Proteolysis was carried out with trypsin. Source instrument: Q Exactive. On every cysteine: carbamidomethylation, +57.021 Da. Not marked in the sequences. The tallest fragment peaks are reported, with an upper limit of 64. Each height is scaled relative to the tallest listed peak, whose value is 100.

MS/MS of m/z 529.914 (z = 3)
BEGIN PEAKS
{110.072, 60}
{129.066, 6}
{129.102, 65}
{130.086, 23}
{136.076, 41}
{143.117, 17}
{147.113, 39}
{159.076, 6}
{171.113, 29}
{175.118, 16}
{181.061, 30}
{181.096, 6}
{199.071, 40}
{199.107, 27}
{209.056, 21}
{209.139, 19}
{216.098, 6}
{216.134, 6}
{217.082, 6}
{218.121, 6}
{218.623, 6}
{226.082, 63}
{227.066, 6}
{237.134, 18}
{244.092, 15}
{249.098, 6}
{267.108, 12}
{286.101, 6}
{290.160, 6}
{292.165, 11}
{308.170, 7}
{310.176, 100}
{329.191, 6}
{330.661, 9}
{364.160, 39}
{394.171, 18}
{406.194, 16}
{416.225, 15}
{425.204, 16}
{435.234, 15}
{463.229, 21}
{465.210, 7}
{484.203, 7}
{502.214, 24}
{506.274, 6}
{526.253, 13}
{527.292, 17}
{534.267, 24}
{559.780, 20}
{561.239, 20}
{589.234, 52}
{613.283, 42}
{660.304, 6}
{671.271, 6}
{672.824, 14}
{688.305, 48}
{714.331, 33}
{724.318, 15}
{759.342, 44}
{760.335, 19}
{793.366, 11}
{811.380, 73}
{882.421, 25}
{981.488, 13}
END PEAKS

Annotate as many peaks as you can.
- 147.113: y1 +K
- 310.176: y2 +Y
- 425.204: y3 +D
- 526.253: y4 +T
- 613.283: y5 +S
- 714.331: y6 +T
- 811.380: y7 +P
- 406.194: y7++
- 882.421: y8 +A
- 981.488: y9 +V
- 559.780: y10++ +H
- 672.824: y12++ +PE
- 244.092: b2 +EN
- 129.102: y1-H2O
- 130.086: y1-NH3
- 292.165: y2-H2O
- 793.366: y7-H2O
- 226.082: b2-H2O
- 227.066: b2-NH3
- 589.234: b5-H2O
- 688.305: b6-H2O
- 759.342: b7-H2O
- 216.098: a2
- 143.117: int. VA-CO
- 171.113: int. VA
- 181.096: int. PT-H2O
- 199.071: int. TD-H2O
- 199.107: int. PT
- 209.139: int. HV-CO
- 217.082: int. TD
- 237.134: int. HV
- 249.098: int. EH-H2O
- 267.108: int. EH
- 308.170: int. HVA
- 364.160: int. PEH
- 463.229: int. PEHV
- 502.214: int. PTSTD
- 534.267: int. PEHVA
- 110.072: immonium H
- 136.076: immonium Y

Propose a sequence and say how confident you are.
  ENPEHVAPTSTDYK | 99%

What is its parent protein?
Large ribosomal subunit protein uL18 C-terminal eukaryotes domain-containing protein (PANT1444_LOCUS8845, A0A7S0EHJ8), residues 248 to 261.

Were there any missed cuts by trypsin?
No.

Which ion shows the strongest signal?
The signal at m/z 310.176 is annotated y2: the last 2 residues (YK), charge 1+.